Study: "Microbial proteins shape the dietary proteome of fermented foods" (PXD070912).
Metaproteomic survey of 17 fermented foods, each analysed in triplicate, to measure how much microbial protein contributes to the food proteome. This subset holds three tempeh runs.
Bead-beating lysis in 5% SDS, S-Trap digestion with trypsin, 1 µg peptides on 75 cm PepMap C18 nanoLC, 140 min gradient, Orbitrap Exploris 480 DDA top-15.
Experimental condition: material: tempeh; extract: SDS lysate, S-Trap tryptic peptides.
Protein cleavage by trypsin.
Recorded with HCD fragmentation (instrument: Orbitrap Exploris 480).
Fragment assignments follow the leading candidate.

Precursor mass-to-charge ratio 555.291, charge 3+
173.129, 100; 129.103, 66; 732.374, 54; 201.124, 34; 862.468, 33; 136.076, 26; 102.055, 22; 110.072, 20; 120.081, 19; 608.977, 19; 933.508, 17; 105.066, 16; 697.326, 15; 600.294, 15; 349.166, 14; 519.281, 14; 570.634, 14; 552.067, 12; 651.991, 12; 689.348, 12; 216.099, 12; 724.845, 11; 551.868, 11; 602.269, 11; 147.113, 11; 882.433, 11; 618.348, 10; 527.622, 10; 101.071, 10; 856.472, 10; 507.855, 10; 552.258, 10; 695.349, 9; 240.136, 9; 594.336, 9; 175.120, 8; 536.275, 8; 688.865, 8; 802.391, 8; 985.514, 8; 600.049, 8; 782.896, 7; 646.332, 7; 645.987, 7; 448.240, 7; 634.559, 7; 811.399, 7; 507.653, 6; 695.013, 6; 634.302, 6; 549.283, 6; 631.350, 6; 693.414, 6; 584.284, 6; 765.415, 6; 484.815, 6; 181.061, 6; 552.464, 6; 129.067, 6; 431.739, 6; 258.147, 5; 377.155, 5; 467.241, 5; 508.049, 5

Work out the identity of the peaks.
102.055: immonium E
120.081: immonium F
129.103: y1-H2O
147.113: y1
173.129: a2
201.124: b2
258.147: y2-H2O
431.739: y8^2+
448.240: y4
519.281: y5
549.283: precursor-H2O^3+
600.294: b12-NH3^2+
618.348: y6
631.350: y12^2+
688.865: y13^2+
732.374: y14^2+
765.415: y7
802.391: b8
862.468: y8
882.433: b9-NH3
933.508: y9

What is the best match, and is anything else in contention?
SLSDAEKAPFVATAEK - 99%

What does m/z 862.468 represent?
Assignment for m/z 862.468: y8, i.e. the last 8 residues (PFVATAEK), charge 1+.

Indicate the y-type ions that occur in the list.
y1, y4, y5, y6, y7, y8, y9, y12, y13 and y14.

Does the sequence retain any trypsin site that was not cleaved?
missed=1; after K7.